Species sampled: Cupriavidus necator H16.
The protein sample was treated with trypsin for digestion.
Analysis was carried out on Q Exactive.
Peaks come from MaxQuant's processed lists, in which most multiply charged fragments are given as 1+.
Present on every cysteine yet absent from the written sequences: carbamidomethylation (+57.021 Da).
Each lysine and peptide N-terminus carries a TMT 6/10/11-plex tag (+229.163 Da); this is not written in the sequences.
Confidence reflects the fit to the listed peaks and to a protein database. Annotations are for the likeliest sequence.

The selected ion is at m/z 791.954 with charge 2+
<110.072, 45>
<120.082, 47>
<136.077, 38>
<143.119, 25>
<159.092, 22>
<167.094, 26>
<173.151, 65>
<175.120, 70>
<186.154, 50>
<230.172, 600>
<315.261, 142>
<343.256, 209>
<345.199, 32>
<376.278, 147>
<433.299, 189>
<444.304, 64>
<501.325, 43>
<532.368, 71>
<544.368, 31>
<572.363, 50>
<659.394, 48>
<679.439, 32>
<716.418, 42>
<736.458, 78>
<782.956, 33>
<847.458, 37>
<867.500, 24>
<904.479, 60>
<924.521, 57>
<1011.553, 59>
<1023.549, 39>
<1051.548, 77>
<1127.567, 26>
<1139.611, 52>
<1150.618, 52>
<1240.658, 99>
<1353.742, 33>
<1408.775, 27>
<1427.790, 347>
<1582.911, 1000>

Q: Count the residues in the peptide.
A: It has 12 residues.

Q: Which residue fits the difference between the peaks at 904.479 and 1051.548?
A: The interval measures 147.069 and matches phenylalanine (F), residue mass 147.068.

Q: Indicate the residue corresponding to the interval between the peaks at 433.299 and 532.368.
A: That is a gap of 99.069, so it matches valine (V) (residue mass 99.068).

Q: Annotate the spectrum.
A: precursor+ (1582.911) | cleaved tag (230.172) | b1+ (343.256) | y2+ (433.299) | y1+ (376.278) | a1+ (315.261) | y11+ (1240.658) | y5+ (736.458) | b9+ (1051.548) | y3+ (532.368) | b2+ (444.304) | b8+ (904.479) | y8+ (1011.553) | y7+ (924.521) | y10+ (1139.611) | b10+ (1150.618) | b4+ (572.363) | b5+ (659.394) | immonium F (120.082) | b3+ (501.325) | b6+ (716.418) | a9+ (1023.549) | b7+ (847.458) | precursor-H2O++ (782.956) | y4+ (679.439) | a4+ (544.368) | y6+ (867.500)

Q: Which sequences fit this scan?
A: LTGASGMGFVGK
P(correct): 99%
Lower-ranked matches: none found

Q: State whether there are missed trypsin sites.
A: None were missed.

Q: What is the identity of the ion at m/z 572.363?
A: m/z 572.363 is b4+: the first 4 residues (LTGA), charge 1+.